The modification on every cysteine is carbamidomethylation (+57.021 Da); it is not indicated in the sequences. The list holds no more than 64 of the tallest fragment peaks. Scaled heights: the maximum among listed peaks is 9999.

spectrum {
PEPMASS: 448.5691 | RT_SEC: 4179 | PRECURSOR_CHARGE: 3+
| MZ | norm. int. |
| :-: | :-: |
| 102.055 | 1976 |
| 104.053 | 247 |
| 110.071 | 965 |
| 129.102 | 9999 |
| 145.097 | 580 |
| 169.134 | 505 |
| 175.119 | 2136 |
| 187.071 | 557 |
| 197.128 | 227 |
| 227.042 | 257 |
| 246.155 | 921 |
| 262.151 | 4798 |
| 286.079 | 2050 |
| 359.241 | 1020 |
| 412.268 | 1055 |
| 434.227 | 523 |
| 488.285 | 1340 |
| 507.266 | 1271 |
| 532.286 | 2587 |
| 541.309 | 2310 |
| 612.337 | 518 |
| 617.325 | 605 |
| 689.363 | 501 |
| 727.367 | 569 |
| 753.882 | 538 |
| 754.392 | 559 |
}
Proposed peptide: RLAAEADEELAR
Confidence in the match: 99%
Molecular formula: C55H94N18O21; Mass error: +1.0 ppm; Explained intensity: 45%; Backbone bonds with an ion: 8 of 11; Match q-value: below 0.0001; From protein: RNA polymerase-associated protein RapA (rapA, Q88NR0); Residues: 891-902; Measured neutral mass: 1342.685 Da
Matched peaks:
y1: 175.119
y2: 246.155
y3: 359.241
y4: 488.285
y5: 617.325
b4: 412.268
b5: 541.309
b6: 612.337
b7: 727.367
b5-H2O 2+: 262.151
imm E: 102.055

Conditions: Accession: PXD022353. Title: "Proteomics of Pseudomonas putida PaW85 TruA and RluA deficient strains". The biological material was derived from Pseudomonas putida KT2440. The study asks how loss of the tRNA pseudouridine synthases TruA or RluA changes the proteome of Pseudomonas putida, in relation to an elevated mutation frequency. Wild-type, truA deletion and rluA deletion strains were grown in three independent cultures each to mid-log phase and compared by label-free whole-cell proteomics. The protease used was trypsin. Recorded on LTQ Orbitrap XL.